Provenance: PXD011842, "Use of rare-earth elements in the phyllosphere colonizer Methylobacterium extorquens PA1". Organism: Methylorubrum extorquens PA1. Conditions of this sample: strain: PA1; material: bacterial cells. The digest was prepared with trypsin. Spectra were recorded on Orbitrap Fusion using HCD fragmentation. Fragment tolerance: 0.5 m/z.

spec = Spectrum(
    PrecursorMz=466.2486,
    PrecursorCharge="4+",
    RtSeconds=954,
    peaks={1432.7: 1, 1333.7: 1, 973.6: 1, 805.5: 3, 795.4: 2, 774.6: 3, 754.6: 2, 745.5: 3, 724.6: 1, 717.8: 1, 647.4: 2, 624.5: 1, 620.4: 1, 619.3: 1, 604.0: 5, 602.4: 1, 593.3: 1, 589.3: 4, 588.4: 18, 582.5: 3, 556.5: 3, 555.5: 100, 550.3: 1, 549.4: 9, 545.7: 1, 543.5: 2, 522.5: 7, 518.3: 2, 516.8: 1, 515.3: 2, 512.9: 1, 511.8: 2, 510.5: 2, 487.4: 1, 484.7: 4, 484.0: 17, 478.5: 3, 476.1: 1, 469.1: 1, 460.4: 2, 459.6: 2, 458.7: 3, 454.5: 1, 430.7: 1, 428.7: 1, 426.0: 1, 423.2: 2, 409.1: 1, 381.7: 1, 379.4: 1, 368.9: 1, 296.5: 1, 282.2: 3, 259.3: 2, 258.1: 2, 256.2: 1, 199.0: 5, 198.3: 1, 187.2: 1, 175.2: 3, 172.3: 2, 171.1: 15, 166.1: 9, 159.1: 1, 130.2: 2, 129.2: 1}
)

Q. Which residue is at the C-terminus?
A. R, that is, arginine.

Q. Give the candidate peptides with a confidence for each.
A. VVVDRSPSSSSTTVERR (prob. 0.99)

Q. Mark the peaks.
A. y2(2+) (166.1), a2 (171.1), y1 (175.2), b2 (199.0), y13(3+) (484.0), y9(2+) (511.8), y14(3+) (522.5), y15-H2O(3+) (549.4), y10(2+) (555.5), y16(3+) (588.4), y11(2+) (604.0), y12(2+) (647.4)

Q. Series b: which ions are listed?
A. b2.

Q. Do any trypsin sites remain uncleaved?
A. Yes: after R5 and R16 (2 in all).

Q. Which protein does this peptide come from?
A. Secreted protein (KEC54_17130, A0AAX3WBC0), residues 35 to 51 (shared; other genes: 1).